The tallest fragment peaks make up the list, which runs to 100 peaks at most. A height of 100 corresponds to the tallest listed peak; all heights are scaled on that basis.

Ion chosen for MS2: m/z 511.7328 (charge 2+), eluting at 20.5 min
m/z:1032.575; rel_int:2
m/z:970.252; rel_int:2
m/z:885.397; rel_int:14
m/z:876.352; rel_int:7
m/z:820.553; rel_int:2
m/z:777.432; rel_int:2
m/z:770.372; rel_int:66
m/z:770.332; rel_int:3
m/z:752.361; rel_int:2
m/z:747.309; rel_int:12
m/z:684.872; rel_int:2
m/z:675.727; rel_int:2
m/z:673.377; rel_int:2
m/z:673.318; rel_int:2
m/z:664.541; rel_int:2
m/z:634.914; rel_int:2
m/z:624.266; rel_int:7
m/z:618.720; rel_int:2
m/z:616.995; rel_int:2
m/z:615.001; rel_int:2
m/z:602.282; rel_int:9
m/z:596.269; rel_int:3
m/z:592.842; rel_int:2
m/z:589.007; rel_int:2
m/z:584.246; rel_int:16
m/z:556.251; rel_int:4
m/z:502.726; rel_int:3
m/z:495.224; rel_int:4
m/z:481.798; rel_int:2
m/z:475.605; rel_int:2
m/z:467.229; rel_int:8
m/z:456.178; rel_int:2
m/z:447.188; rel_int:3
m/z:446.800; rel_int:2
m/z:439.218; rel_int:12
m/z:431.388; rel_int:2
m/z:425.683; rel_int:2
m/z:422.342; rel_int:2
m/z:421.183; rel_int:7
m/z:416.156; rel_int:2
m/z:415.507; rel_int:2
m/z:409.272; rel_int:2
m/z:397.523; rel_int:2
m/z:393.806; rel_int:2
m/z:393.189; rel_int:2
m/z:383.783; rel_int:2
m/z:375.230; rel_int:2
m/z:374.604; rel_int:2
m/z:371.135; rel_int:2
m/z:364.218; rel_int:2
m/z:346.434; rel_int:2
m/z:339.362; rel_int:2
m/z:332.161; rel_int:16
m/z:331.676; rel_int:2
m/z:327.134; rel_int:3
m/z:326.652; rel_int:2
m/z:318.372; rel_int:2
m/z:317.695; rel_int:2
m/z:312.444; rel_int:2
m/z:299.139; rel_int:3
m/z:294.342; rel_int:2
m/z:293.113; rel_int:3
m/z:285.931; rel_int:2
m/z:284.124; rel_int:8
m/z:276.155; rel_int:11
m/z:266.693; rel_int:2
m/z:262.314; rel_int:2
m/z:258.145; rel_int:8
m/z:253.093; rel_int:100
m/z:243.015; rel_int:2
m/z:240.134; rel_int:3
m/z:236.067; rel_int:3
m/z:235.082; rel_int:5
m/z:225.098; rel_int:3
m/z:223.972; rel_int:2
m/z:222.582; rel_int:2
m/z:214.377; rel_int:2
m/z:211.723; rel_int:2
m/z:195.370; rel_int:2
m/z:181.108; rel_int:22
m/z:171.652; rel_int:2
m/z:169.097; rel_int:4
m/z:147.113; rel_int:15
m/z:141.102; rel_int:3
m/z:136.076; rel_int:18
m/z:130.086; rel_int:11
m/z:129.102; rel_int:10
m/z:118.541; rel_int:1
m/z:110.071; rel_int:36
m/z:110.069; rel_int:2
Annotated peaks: 147.113 is y1 +K, 276.155 is y2 +E, 439.218 is y3 +Y, 602.282 is y4 +Y, 673.318 is y5 +A, 770.372 is y6 +P, 885.397 is y7 +D, 253.093 is b2 +HD, 421.183 is b4 +PA, 584.246 is b5 +Y, 747.309 is b6 +Y, 876.352 is b7 +E, 129.102 is y1-H2O, 130.086 is y1-NH3, 258.145 is y2-H2O, 752.361 is y6-H2O, 235.082 is b2-H2O, 225.098 is a2, 393.189 is a4, 556.251 is a5, 502.726 is precursor-H2O^2, 141.102 is int PA-CO, 169.097 is int PA, 284.124 is int DPA, 293.113 is int YE, 299.139 is int YY-CO, 327.134 is int YY, 332.161 is int PAY, 447.188 is int DPAY, 456.178 is int YYE, 495.224 is int PAYY, 624.266 is int PAYYE, 110.071 is imm H, 136.076 is imm Y
Sequence: HDPAYYEK (confident)
Calculated monoisotopic mass: 1021.4505 Da; Matched intensity: 75%; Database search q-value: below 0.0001; Precursor neutral mass: 1021.451 Da; Stretches of unproven order: none

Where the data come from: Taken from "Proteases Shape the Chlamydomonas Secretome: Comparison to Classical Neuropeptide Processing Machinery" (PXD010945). Origin (species): Chlamydomonas reinhardtii. Sample details: material: soluble secretome of mating gametes; extract: SDS-PAGE gel slice, tryptic digest. The proteins were cleaved with trypsin. Instrument for these spectra: Orbitrap Fusion.